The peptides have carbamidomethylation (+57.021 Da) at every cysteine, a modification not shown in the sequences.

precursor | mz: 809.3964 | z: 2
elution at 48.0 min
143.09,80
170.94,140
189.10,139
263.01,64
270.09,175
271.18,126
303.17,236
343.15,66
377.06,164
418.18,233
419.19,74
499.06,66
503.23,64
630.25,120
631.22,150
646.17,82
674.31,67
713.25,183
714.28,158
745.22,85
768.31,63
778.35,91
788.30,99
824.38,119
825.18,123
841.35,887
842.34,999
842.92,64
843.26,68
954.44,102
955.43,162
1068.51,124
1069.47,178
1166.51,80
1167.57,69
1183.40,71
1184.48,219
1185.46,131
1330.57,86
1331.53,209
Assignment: STVFDNLPNPDDRK (confident)
Calculated mass: 1616.7794 Da | Error: -0.7 ppm | Share of listed intensity explained: 42% | Bonds covered: 8 of 13 | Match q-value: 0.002 | Cleavage: one end was not made by the enzyme | Residues whose order the peaks leave open: S1-T2, F4-D5, P8-N9, P10-D11, R13-K14
Fragment matches: 841.35 [y(7)], 303.17 [y(2)], 418.18 [y(3)], 270.09 [b(3)-H2O], 170.94 [b(2)-H2O], 189.10 [b(2)], 1068.51 [y(9)], 630.25 [y(5)], 824.38 [y(7)-NH3], 954.44 [y(8)], 1330.57 [y(11)], 646.17 [b(6)-H2O], 1166.51 [y(10)-NH3], 419.19 [y(3) 13C], 1167.57 [y(10)-NH3 13C]

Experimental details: The protease here was trypsin. Fragmented using HCD. Fragments were measured at unit resolution, so match them within 0.5 m/z.